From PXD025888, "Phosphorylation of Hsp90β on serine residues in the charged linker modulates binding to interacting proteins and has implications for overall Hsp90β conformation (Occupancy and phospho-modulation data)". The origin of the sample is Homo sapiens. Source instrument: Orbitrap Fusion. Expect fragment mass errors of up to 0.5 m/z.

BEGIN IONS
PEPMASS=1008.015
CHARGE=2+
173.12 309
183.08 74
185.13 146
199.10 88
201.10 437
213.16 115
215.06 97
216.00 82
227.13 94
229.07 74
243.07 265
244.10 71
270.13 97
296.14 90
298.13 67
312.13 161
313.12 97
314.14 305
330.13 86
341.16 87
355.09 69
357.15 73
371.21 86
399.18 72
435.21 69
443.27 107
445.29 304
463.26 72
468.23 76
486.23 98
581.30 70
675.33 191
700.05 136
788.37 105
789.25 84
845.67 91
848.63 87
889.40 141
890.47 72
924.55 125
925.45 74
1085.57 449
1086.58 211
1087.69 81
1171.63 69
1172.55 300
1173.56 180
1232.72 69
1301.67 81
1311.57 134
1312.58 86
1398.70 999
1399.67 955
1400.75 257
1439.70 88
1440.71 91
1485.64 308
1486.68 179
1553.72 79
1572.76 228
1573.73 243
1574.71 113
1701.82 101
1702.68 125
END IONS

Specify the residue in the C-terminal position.
Arginine, written R.

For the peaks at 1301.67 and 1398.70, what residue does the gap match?
They sit 97.03 apart, and that matches proline (P) (residue mass 97.05).

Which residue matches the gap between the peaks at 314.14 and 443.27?
Delta = 129.13; match: glutamate (E) (residue mass 129.04).

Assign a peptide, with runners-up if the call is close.
TVIESSPESPVTITEPYR[Label:13C(6)15N(4)]
Posterior probability: 99%

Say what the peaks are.
  173.12 a2
  183.08 b2-H2O
  185.13 y1
  201.10 b2
  296.14 b3-H2O
  314.14 b3
  330.13 y2-H2O
  443.27 b4
  445.29 y3
  675.33 y5
  700.05 y12 2+
  788.37 y6
  889.40 y7
  890.47 y7 13C
  1085.57 y9
  1086.58 y9 13C
  1172.55 y10
  1173.56 y10 13C
  1301.67 y11
  1398.70 y12
  1399.67 y12 13C
  1485.64 y13
  1486.68 y13 13C
  1553.72 b15-NH3
  1572.76 y14
  1573.73 y14 13C
  1701.82 y15
  1702.68 y15 13C

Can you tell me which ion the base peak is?
The peak at m/z 1398.70 is assigned to y12, which represents the last 12 residues (PESPVTITEPYR), charge 1+.